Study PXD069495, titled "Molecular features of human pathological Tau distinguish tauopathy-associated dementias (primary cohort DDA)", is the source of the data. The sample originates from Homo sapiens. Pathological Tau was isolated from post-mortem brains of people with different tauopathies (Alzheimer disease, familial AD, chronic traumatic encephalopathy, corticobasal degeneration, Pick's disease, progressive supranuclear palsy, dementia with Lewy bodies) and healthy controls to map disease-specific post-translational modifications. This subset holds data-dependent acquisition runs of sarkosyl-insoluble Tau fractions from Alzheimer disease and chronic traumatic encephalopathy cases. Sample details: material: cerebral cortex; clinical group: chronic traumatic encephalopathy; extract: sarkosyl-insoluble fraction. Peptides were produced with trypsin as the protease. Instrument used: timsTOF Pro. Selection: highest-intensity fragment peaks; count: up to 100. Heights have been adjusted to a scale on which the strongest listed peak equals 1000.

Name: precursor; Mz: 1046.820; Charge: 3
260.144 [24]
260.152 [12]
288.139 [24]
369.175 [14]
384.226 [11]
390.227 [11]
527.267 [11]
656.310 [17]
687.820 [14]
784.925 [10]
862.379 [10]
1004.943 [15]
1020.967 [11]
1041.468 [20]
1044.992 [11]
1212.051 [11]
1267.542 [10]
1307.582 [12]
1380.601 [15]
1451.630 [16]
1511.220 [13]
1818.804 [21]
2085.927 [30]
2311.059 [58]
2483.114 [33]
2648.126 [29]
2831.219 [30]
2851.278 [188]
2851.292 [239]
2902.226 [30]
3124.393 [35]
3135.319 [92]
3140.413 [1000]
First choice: C(pam)LPAAEGDPQGQGLHDGSFGPASGTLGQEDR
How sure: 0.60
Neutral mass: 3137.438 Da
Peak labels:
* 2085.93 = y21
* 2311.06 = y23 +PQ
* 2483.11 = y25 +GD
* 2851.29 = y29
* 288.14 = b2 +C(pam)L
* 527.27 = b5 +PAA
* 656.31 = b6 +E
* 1004.94 = b20++
* 2831.22 = b29-H2O
* 260.14 = a2
* 369.18 = PAAE internal